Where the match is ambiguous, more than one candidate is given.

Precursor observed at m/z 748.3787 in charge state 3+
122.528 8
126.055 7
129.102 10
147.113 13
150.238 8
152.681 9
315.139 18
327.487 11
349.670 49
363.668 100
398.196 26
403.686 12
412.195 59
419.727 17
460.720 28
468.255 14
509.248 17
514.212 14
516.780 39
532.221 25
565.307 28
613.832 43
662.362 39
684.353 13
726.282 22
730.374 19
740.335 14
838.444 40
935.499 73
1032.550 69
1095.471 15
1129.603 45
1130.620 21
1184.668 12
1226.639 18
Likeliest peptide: QQQM[Oxidation]PPPPPPPPPPPPAGGTGGK [probable]
Mass error: -2.8 ppm
Explained intensity: 49%
Backbone bonds with an ion: 8 of 22
Source protein: Insulin receptor substrate 4 (IRS4, O14654)
Location: 624-646
Protein's organism: Homo sapiens
Order not shown by the fragments: Q1-M4, P14-G22
Peak annotations:
122.528 8 ?
126.055 7 ?
129.102 10 y1-H2O
147.113 13 y1
150.238 8 ?
152.681 9 ?
315.139 18 ?
327.487 11 ?
349.670 49 ?
363.668 100 ?
398.196 26 ?
403.686 12 ?
412.195 59 ?
419.727 17 y10 2+
460.720 28 ?
468.255 14 y11 2+
509.248 17 ?
514.212 14 b4-H2O
516.780 39 y12 2+
532.221 25 b4
565.307 28 y13 2+
613.832 43 y14 2+
662.362 39 y15 2+
684.353 13 ?
726.282 22 ?
730.374 19 ?
740.335 14 ?
838.444 40 y10
935.499 73 y11
1032.550 69 y12
1095.471 15 ?
1129.603 45 y13
1130.620 21 ?
1184.668 12 ?
1226.639 18 ?

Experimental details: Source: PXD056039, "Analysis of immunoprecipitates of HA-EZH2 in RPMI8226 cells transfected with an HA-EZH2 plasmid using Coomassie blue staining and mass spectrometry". Source organism: Homo sapiens. Conditions of this sample: strain: RPMI8226; material: myeloma cell line immunoprecipitate; genotype: transfected with HA-EZH2 plasmid; treatment: anti-HA immunoprecipitation (bait HA-EZH2); extract: anti-HA immunoprecipitate, SDS-PAGE gel band, trypsin digest. Protease used: trypsin. The measurements used LTQ Orbitrap as the mass spectrometer and HCD for fragmentation.